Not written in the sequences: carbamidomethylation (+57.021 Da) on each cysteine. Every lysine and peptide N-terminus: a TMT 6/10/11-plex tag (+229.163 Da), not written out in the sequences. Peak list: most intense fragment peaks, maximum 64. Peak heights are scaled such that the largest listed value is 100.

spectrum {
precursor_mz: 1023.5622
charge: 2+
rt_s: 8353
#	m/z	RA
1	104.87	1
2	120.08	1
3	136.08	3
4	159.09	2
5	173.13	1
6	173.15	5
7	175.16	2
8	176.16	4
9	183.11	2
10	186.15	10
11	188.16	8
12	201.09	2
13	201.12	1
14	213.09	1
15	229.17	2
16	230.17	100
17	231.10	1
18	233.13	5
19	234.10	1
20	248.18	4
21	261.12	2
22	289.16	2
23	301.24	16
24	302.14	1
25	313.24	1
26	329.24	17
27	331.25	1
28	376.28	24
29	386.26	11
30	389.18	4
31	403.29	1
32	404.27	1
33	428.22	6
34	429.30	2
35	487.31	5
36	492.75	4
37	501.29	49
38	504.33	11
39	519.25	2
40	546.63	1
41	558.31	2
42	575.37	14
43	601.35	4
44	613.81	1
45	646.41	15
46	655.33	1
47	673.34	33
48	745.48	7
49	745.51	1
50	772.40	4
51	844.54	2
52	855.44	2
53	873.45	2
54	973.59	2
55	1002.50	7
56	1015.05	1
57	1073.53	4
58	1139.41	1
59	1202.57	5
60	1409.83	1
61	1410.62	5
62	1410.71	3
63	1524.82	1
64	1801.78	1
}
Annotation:
376.28  y1
504.33  y2
575.37  y3
646.41  y4
745.48  y5
844.54  y6
973.59  y7
329.24  b1
386.26  b2
501.29  b3
558.31  b4
673.34  b5
772.40  b6
873.45  b7
1002.50  b8
1073.53  b9
1202.57  b10
487.31  y2-NH3
655.33  b5-H2O
855.44  b7-H2O
301.24  a1
1015.05  parent-NH3 2+
173.13  int VT-CO
183.11  int VT-H2O
201.09  int EA
201.12  int VT
213.09  int TE-H2O
231.10  int TE
302.14  int TEA
230.17  whole tag
Suggested sequence: VGDGDVTEAEVVAAQK
Probability: 99%
Calculated mass: 2045.1046 Da | Error: +2.5 ppm | Bonds covered: 15 of 15 | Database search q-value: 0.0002 | Precursor neutral mass: 2045.110 Da | Order taken from the database: none

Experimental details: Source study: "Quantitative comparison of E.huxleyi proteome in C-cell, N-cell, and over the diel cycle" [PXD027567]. Source species: Emiliania huxleyi. Peptides were generated by digestion with trypsin. Spectra from Q Exactive HF, fragmentation method HCD.